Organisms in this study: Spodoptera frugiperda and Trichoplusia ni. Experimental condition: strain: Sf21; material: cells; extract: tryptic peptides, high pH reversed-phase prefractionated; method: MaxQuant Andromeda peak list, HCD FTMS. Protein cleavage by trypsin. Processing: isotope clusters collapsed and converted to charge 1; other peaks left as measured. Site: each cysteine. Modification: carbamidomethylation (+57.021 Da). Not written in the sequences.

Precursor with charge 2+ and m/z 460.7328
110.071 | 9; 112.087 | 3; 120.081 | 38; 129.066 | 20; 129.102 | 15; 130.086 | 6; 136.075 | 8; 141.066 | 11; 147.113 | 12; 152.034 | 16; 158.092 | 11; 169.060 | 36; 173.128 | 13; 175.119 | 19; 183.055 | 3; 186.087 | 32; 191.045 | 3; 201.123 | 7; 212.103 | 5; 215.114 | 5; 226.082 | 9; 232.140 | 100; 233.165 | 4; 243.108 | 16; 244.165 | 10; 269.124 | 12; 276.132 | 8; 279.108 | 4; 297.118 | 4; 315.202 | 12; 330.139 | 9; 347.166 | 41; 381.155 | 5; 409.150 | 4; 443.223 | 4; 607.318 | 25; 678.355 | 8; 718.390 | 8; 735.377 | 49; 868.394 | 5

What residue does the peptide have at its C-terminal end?
Arginine, R.

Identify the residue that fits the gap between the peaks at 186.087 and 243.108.
They sit 57.021 apart, and that matches glycine (G) (residue mass 57.021).

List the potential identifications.
GQGAFLN(deam)GR (99%)

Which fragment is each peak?
112.087 immonium R-NH3; 120.081 immonium F; 129.066 internal GA; 158.092 a2; 169.060 b2-NH3; 175.119 y1; 186.087 b2; 215.114 a3; 226.082 b3-NH3; 232.140 y2; 243.108 b3; 276.132 internal GAF; 297.118 b4-NH3; 330.139 y3-NH3; 347.166 y3; 443.223 y4-NH3; 607.318 y5; 678.355 y6; 735.377 y7

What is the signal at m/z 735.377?
At m/z 735.377: y7, corresponding to the last 7 residues (GAFLNGR), charge 1+.

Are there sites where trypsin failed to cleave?
Missed cleavages: none.

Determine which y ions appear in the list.
y1, y2, y3, y5, y6 and y7.

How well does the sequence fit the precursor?
Theoretical m/z 460.7329; mass error -0.1 ppm.